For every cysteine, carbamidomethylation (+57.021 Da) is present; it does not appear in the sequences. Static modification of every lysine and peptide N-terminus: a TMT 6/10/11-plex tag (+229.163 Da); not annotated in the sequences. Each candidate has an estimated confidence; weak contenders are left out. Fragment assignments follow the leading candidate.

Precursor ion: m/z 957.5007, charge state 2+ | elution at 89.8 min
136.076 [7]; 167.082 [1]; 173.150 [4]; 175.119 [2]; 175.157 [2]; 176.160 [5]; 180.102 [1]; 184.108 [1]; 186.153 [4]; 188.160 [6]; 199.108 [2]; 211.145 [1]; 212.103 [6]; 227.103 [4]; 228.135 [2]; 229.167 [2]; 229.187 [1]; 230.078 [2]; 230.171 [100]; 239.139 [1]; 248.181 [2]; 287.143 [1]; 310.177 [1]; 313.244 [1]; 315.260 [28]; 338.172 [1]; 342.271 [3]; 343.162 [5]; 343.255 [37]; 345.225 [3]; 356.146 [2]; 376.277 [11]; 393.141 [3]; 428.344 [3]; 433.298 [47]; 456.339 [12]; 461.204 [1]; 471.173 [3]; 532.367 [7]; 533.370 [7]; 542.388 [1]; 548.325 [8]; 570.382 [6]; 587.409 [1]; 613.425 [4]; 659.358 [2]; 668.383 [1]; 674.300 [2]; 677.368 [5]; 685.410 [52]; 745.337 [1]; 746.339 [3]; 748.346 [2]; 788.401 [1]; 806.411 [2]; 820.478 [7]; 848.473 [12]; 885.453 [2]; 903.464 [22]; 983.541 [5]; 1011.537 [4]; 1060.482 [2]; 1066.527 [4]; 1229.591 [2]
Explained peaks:
* 376.277 = y1
* 433.298 = y2
* 548.325 = y3
* 677.368 = y4
* 806.411 = y5
* 903.464 = y6
* 1066.527 = y7
* 1229.591 = y8
* 343.255 = b1
* 456.339 = b2
* 570.382 = b3
* 685.410 = b4
* 848.473 = b5
* 1011.537 = b6
* 659.358 = y4-H2O
* 788.401 = y5-H2O
* 885.453 = y6-H2O
* 668.383 = b4-NH3
* 315.260 = a1
* 428.344 = a2
* 542.388 = a3
* 820.478 = a5
* 983.541 = a6
* 199.108 = int PE-CO
* 227.103 = int PE
* 228.135 = int IN
* 230.078 = int ND
* 343.162 = int IND
* 356.146 = int PEE
* 393.141 = int NDY
* 471.173 = int PEED
* 136.076 = imm. Y
* 230.171 = cleaved tag
Possible sequences:
1. IINDYYPEEDGK (prob. 0.99)
Modifications: only the fixed ones
Formula: C81[13C]8H134N16[15N]2O28
Calculated monoisotopic mass: 1912.9824 Da
Matched intensity: 84%
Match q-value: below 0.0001

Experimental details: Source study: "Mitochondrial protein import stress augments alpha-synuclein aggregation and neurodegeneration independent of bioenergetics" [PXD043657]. The sample is from Mus musculus. Conditions of this sample: material: spinal cord, Triton X-100 insoluble fraction; extract: 0.5% Triton X-100 insoluble fraction. The protease here was trypsin. Mass spectrometer used: Orbitrap Fusion Lumos.